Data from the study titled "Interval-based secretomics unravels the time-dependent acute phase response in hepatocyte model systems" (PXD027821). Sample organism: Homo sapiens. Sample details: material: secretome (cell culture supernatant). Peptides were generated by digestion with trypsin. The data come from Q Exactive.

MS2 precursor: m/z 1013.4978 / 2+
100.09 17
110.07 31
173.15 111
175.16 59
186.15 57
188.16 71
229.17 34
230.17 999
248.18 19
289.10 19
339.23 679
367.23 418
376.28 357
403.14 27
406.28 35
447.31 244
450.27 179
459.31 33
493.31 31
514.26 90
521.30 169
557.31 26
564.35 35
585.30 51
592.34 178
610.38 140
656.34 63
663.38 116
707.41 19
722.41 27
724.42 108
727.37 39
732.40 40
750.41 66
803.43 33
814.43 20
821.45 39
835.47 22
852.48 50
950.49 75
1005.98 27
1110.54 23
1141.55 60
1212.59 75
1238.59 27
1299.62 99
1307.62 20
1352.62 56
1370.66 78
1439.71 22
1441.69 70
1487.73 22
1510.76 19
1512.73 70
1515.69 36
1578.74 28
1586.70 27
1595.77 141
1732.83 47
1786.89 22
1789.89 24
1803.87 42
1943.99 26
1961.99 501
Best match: (+229.16)-HM(+15.99)AAASAEC(+57.02)QNYAK(+229.16) 99%
Theoretical neutral mass: 2024.9814 Da; Explained intensity: 75%; Bond coverage: 12 of 13; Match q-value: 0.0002; From protein: Ribosome-binding protein 1 (RRBP1, Q9P2E9)
Annotated peaks: 376.28: y1, 447.31: y2, 610.38: y3, 724.42: y4, 852.48: y5, 1141.55: y7, 1212.59: y8, 1299.62: y9, 1370.66: y10, 1441.69: y11, 1512.73: y12, 367.23: b1, 514.26: b2, 585.30: b3, 656.34: b4, 727.37: b5, 1595.77: y13-CH4SO, 450.27: b2-CH4SO, 521.30: b3-CH4SO, 592.34: b4-CH4SO, 663.38: b5-CH4SO, 750.41: b6-CH4SO, 821.45: b7-CH4SO, 950.49: b8-CH4SO, 1352.62: b11-CH4SO, 1515.69: b12-CH4SO, 339.23: a1, 289.10: int. C(+57.02)Q, 403.14: int. C(+57.02)QN, 110.07: Imm-H, 230.17: tag ion